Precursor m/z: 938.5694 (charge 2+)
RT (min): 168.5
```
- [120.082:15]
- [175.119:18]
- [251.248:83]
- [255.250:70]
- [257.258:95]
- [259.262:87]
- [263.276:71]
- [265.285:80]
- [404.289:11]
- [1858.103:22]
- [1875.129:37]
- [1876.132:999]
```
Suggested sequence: (tmtpro)-VLNVNLLGTFNVIR
ID confidence: tentative, 60%
Alternative assignments: another sequence or form (tentative, 40%)
Observed mass: 1875.124 Da
Annotated peaks: {"120.08": "imm. F", "175.12": "y1", "404.29": "b1", "1876.13": "p"}

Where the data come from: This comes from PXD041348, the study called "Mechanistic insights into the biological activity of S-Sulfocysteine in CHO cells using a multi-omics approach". Sample source (organism): Cricetulus griseus. Sample details: run type: fraction series; strain: CHO-K1 GS; material: cells; extract: tryptic peptides, high pH reversed-phase fraction; fraction: fraction 1. Digestion protease: trypsin. Instrument = timsTOF Pro.